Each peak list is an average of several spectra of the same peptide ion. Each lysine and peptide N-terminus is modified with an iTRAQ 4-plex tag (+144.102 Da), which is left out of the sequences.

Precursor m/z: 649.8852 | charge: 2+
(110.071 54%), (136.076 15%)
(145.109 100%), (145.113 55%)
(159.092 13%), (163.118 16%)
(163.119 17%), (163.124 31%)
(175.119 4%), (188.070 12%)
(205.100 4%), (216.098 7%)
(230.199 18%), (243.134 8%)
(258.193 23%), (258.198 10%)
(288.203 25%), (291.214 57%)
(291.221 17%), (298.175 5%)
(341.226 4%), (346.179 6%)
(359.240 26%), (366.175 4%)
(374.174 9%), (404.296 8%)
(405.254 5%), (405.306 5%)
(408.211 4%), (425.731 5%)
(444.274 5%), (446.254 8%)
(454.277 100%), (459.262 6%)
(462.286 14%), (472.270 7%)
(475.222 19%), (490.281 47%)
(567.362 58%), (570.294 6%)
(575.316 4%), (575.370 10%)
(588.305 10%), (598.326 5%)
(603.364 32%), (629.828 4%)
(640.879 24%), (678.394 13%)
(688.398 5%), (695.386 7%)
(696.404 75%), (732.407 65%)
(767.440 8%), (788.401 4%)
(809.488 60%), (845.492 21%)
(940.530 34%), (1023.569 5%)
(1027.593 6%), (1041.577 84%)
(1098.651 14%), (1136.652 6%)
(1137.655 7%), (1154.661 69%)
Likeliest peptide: LTMLEIYK, firm, 99%
Modifications: only the fixed ones | Elemental formula: C55[13C]6H103N11[15N]2O15S | Calculated monoisotopic mass: 1297.7559 Da | Bonds covered: 7 of 7 | Order not shown by the fragments: none
Matched peaks: {"intact tag": 145.11, "y2": 454.28, "y7": 1041.58, "y4": 696.40, "b5": 732.41, "y5": 809.49, "y3": 567.36, "y1": 291.21, "b3": 490.28, "y6": 940.53, "b4": 603.36, "b2": 359.24, "p-H2O²⁺": 640.88, "b1": 258.19, "b6": 845.49, "int. TMLE": 475.22, "a1": 230.20, "Y immonium": 136.08, "a3": 462.29, "y4-H2O": 678.39, "a4": 575.37, "int. MLE": 374.17, "int. LE": 243.13, "b3-H2O": 472.27, "int. TML": 346.18, "y7-H2O": 1023.57, "b2-H2O": 341.23}

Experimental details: Sample source (organism): Plasmodium falciparum. Ion dissociation was performed by HCD.